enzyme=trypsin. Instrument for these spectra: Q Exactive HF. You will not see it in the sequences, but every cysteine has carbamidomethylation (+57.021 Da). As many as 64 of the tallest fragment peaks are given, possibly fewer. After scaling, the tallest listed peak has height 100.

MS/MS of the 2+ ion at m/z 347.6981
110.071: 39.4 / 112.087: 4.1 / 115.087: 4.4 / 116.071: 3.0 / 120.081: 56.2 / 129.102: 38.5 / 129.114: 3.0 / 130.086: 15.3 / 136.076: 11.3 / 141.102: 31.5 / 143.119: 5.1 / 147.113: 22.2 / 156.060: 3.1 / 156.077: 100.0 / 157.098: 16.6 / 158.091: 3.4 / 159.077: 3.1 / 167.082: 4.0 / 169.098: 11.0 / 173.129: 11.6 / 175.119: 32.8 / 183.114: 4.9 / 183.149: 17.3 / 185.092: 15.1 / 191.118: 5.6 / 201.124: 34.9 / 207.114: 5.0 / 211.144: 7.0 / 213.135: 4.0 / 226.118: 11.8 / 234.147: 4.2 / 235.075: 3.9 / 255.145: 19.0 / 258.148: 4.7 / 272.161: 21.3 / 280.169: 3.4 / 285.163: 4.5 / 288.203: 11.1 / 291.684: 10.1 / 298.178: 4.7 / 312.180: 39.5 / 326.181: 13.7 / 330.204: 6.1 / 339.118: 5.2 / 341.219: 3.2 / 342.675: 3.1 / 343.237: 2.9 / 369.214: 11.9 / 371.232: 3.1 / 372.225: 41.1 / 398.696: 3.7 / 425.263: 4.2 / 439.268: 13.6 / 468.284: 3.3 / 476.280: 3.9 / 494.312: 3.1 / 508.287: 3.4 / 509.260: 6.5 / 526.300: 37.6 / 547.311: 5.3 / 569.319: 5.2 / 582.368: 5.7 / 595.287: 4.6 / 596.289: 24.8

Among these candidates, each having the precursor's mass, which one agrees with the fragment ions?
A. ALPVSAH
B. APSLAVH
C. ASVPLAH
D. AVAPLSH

APSLAVH, listed as B. Matching b and y ions: 4 for A, 8 for B, 5 for C and 2 for D.

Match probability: 99%
Peak labels:
- 110.071: Imm-H
- 141.102: a2
- 156.077: y1
- 169.098: b2
- 255.145: y2
- 272.161: internal SLA
- 298.178: internal PSL
- 312.180: y6^2
- 326.181: y3
- 341.219: a4
- 369.214: b4
- 371.232: internal SLAV
- 439.268: y4
- 468.284: internal PSLAV
- 508.287: y5-18
- 526.300: y5